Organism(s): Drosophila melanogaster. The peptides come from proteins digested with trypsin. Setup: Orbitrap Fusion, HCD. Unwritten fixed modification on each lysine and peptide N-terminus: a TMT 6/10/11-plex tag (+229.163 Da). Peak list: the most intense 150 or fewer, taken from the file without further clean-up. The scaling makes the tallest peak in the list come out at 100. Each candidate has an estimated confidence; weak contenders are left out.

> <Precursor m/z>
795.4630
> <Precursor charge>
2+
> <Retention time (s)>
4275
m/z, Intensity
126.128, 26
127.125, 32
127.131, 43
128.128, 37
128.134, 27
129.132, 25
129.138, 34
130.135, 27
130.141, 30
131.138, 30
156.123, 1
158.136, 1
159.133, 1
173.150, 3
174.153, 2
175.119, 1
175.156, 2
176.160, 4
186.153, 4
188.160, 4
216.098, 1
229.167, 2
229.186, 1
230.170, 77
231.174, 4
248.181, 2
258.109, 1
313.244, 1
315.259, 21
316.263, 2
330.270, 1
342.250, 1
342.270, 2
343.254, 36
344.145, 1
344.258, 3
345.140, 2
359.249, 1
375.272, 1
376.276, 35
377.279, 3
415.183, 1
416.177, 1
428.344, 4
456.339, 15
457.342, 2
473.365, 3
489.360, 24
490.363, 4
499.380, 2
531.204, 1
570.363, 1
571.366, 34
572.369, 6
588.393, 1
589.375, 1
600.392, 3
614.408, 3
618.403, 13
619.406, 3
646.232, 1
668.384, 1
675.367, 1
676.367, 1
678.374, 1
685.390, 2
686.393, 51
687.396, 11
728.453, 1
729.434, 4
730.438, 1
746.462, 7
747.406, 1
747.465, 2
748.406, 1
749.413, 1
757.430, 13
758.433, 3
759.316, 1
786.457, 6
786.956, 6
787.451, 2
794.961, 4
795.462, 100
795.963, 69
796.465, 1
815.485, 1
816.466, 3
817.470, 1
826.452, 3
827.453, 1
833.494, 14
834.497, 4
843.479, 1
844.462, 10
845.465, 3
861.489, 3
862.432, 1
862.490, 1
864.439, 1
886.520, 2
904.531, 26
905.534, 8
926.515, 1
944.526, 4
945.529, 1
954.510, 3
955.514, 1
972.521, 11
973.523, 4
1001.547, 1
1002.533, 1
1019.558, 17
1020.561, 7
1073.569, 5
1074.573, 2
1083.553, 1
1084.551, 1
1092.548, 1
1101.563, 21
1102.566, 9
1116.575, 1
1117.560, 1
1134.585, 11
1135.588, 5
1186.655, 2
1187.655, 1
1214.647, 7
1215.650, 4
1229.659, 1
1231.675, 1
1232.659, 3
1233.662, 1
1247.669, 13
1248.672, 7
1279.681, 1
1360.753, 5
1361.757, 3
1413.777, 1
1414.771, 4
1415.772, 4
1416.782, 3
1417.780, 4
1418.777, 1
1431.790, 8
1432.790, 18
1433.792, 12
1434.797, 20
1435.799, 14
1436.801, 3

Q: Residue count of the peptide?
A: A total of 10 residues.

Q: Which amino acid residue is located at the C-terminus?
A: It is lysine (K).

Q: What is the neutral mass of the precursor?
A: It is 1588.911 Da, since (m/z − 1.00728) × 2 gives that value.

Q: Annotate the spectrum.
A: y1 +K (376.28), y2 +L (489.36), y3 +E (618.40), y4 +Q (746.46), y5 +S (833.49), y6 +A (904.53), y7 +D (1019.56), y8 +D (1134.59), y9 +L (1247.67), b1 +L (343.25), b2 +L (456.34), b3 +D (571.37), b4 +D (686.39), b5 +A (757.43), b6 +S (844.46), b7 +Q (972.52), b8 +E (1101.56), b9 +L (1214.65), y1-NH3 (359.25), y3-H2O (600.39), y4-H2O (728.45), y4-NH3 (729.43), y5-H2O (815.49), y5-NH3 (816.47), y6-H2O (886.52), y7-H2O (1001.55), y7-NH3 (1002.53), y8-H2O (1116.58), y8-NH3 (1117.56), y9-H2O (1229.66), b4-H2O (668.38), b6-H2O (826.45), b7-H2O (954.51), b8-H2O (1083.55), a1 (315.26), a2 (428.34), a7 (944.53), a8 (1073.57), a9 (1186.66), p-H2O(2+) (786.46), p(2+) (795.46), internal SQ (216.10), internal QE (258.11), internal LDD (344.15), internal SQE (345.14), internal LDDA (415.18), internal ASQE (416.18), intact tag (230.17), tag reporter (126.13), tag reporter (127.13), tag reporter (127.13), tag reporter (128.13), tag reporter (128.13), tag reporter (129.13), tag reporter (129.14), tag reporter (130.14), tag reporter (130.14), tag reporter (131.14), intact tag 13C (231.17), a1 13C (316.26), b1 13C (344.26), y1 13C (377.28), b2 13C (457.34), y2 13C (490.36), b3 13C (572.37), y3 13C (619.41), b4 13C (687.40), y4-NH3 13C (730.44), y4 13C (747.47), b5 13C (758.43), p-H2O(2+) 13C (786.96), p-H2O(2+) 13C2 (787.45), p(2+) 13C (795.96), p(2+) 13C2 (796.47), y5-NH3 13C (817.47), b6-H2O 13C (827.45), y5 13C (834.50), b6 13C (845.47), y6 13C (905.53), a7 13C (945.53), b7-H2O 13C (955.51), b7 13C (973.52), y7 13C (1020.56), a8 13C (1074.57), b8-H2O 13C (1084.55), b8 13C (1102.57), y8 13C (1135.59), a9 13C (1187.66), b9 13C (1215.65), y9 13C (1248.67)

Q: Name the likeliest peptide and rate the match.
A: LLDDASQELK (confidence 99%)

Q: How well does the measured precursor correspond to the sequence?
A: The m/z should be 795.4612 in theory, so the error is +2.3 ppm.